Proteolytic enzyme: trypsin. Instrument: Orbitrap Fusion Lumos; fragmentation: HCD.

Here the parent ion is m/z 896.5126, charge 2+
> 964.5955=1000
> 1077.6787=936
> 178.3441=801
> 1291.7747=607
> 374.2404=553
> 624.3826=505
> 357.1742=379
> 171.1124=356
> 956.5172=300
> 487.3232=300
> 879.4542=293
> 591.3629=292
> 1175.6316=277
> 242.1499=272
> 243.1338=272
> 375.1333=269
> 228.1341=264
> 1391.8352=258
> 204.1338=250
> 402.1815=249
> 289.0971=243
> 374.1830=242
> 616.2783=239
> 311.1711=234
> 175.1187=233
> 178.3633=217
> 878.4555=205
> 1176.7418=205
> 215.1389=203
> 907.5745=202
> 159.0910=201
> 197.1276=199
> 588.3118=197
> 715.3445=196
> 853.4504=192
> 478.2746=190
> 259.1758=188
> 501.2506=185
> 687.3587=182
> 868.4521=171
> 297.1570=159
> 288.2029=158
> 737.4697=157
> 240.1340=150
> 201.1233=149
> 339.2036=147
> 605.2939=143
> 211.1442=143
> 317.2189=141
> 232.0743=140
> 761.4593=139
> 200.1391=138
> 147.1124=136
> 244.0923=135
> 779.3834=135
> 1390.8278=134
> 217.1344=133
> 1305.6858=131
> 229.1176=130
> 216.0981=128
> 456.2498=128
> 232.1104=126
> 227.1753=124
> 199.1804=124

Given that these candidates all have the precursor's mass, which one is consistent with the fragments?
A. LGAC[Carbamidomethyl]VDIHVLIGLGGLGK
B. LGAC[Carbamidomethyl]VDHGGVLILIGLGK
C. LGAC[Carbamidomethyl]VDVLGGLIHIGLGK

Pick C, LGAC[Carbamidomethyl]VDVLGGLIHIGLGK.

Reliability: high, 99%
Annotated peaks:
* 147.1124 = y1
* 171.1124 = b2
* 199.1804 = LI-CO internal
* 204.1338 = y2
* 227.1753 = LI internal
* 228.1341 = LGG internal
* 232.0743 = AC[Carbamidomethyl] internal
* 242.1499 = b3
* 289.0971 = GAC[Carbamidomethyl] internal
* 317.2189 = y3
* 374.1830 = a4
* 374.2404 = y4
* 375.1333 = C[Carbamidomethyl]VD internal
* 402.1815 = b4
* 487.3232 = y5
* 501.2506 = b5
* 616.2783 = b6
* 624.3826 = y6
* 715.3445 = b7
* 737.4697 = y7
* 907.5745 = y9
* 964.5955 = y10
* 1077.6787 = y11
* 1176.7418 = y12
* 1291.7747 = y13
* 1305.6858 = b13
* 1390.8278 = y14